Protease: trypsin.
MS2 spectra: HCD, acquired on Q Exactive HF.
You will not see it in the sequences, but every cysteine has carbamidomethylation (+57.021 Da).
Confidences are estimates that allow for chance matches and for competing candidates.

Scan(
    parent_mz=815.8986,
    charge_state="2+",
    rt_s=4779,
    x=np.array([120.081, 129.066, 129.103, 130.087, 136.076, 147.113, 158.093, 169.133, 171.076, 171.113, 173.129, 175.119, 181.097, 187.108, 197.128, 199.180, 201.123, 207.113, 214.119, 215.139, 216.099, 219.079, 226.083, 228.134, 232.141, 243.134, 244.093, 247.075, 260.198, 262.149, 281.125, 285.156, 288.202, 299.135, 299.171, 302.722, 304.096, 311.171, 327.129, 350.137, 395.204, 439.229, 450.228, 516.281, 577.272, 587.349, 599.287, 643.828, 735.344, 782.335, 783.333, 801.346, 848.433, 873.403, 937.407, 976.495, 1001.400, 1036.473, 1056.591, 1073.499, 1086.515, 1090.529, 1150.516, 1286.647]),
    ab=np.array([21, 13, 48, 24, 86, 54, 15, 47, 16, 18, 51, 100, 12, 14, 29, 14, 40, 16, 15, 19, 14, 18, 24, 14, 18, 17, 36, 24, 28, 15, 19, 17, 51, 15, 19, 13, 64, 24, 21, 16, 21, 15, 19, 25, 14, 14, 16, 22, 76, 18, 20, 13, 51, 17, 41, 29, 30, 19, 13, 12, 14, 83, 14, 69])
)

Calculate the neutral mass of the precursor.
The m/z less the proton mass (1.00728), all multiplied by 2, is 1629.783 Da.

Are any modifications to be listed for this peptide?
The answer is no.

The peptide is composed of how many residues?
It has 14 residues.

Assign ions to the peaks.
175.119 → y(1)
288.202 → y(2)
577.272 → y(4)
735.344 → y(6)
848.433 → y(7)
976.495 → y(8)
1090.529 → y(9)
1286.647 → y(11)
643.828 → y(11)++
244.093 → b(2)
158.093 → y(1)-NH3
1073.499 → y(9)-NH3
226.083 → b(2)-H2O
327.129 → b(3)-H2O
216.099 → a(2)
299.171 → int(QLG)
311.171 → int(PVN)
439.229 → int(PVNQ)

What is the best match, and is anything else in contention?
ENTPVNQLGTCEIR (confidence 99%)

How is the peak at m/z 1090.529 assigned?
m/z 1090.529 is due to y(9), that is, the last 9 residues (NQLGTCEIR), charge 1+.

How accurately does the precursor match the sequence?
A theoretical m/z of 815.8963 puts the error at +2.8 ppm.

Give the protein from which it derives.
Cadherin-related hmr-1 (hmr-1, Q967F4, Caenorhabditis elegans), residues 1883 to 1896.

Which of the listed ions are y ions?
y1, y2, y4, y6, y7, y8, y9 and y11.